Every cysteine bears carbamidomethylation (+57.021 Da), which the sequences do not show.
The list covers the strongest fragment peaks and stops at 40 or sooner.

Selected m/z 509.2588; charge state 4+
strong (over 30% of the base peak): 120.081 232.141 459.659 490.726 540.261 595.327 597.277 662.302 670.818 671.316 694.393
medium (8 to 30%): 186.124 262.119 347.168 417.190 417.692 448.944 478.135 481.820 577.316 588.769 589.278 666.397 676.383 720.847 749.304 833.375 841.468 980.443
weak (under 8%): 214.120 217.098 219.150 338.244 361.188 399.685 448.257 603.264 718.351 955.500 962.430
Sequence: KFATFVFNVFDENKDGR 99%
Modified residues: none
Formula: C94H136N24O27
Monoisotopic mass: 2033.0007 Da
Residues the ladder does not order: K1-T4, E12-K14, G16-R17
Fragment assignments:
immonium F 120.081
y(8)++ 490.726
b(5)+ 595.327
y(11)++ 13C 671.316
y(11)++ 670.818
b(6)+ 694.393
y(10)++ 597.277
y(9)++ 540.261
y(2)+ 232.141
y(11)-NH3++ 662.302
int. FN 262.119
y(8)+ 980.443
y(7)+ 833.375
y(10)-NH3++ 588.769
b(7)+ 841.468
int. NV-CO 186.124
b(5)-H2O+ 577.316
y(7)++ 13C 417.692
y(7)++ 417.190
b(6)-H2O+ 676.383
a(6)+ 666.397
y(3)+ 347.168
y(6)+ 718.351
b(4)+ 448.257
b(8)+ 955.500
int. VFN 361.188
y(8)-H2O+ 962.430
int. NV 214.120

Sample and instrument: The specimen is from Homo sapiens. Fragmentation mode: HCD.